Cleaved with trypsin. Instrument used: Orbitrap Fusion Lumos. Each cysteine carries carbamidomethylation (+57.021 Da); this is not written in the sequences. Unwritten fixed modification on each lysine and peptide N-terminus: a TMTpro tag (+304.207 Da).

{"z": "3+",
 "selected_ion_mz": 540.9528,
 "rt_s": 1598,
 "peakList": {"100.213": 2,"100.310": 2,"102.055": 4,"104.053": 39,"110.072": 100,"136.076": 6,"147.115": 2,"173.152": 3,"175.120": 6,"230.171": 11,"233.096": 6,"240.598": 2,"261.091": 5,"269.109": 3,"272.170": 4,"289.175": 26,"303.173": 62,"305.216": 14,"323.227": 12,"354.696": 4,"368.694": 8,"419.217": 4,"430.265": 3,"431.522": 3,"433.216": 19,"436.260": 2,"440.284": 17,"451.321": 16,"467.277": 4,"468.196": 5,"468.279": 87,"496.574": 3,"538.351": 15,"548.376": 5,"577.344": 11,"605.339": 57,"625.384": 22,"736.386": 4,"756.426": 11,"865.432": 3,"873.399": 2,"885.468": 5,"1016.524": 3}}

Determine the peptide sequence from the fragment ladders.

For the precursor at m/z 540.9528 in charge state 3+, the neutral mass is 1619.837 Da.

y-ion series, C-terminus onward, starting at 19.018 (water plus a proton):
y1 451.321: +432.303 = K(+304.21)
y2 538.351: +87.030 = S
y3 625.384: +87.033 = S
y4 756.426: +131.042 = M
y5 885.468: +129.042 = E
Step from the last y ion to MH+: 735.38 = an open gap

b ladder (N-terminus first), start = proton (1.007):
b1 468.279: +467.272 = Y with the terminal +304.21
b2 605.339: +137.060 = H
b3 736.386: +131.047 = M
b4 865.432: +129.046 = E

Matched to YHMEMSSK, 1619.830 Da calc.

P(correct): 0.99
Ion assignments:
imm(H) 110.072
b1 468.279
b2++ 303.173
b2 605.339
imm(M) 104.053
y3 625.384
b4++ 433.216
a1 440.284
y1 451.321
y2 538.351
whole tag 305.216
a2 577.344
y4 756.426
b3++ 368.694
imm(Y) 136.076
int ME-CO 233.096
y5 885.468
int ME 261.091
imm(E) 102.055
b3 736.386
b4 865.432
int HM 269.109